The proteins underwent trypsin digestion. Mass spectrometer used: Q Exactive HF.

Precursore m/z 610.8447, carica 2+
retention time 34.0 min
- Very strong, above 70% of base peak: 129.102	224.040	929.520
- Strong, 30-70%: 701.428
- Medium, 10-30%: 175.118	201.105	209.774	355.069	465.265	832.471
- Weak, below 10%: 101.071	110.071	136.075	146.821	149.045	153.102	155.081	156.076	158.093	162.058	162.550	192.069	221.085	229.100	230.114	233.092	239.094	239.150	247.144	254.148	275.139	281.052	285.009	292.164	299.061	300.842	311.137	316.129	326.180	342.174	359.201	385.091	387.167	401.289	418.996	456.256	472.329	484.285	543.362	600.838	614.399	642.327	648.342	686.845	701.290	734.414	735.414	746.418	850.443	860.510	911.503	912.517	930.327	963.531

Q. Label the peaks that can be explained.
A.
y1 175.118
y3 401.289
y4 472.329
y5 543.362
y6 614.399
y7 701.428
y8 832.471
y9 929.520
y9++ 465.265
b2 292.164
y1-NH3 158.093
y9-H2O 911.503
y9-H2O++ 456.256
b2-NH3 275.139
internal-SAA 230.114
internal-PMSA 387.167
immonium Y 136.075

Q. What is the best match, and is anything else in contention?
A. YKPMSAAALLR (almost certain)

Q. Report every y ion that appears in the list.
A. y1, y3, y4, y5, y6, y7, y8 and y9.

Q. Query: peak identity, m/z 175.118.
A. The ion y1 gives the peak at m/z 175.118; it corresponds to the last residue (R), charge 1+.

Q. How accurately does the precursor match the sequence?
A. The error is +0.1 ppm relative to the theoretical m/z of 610.8446.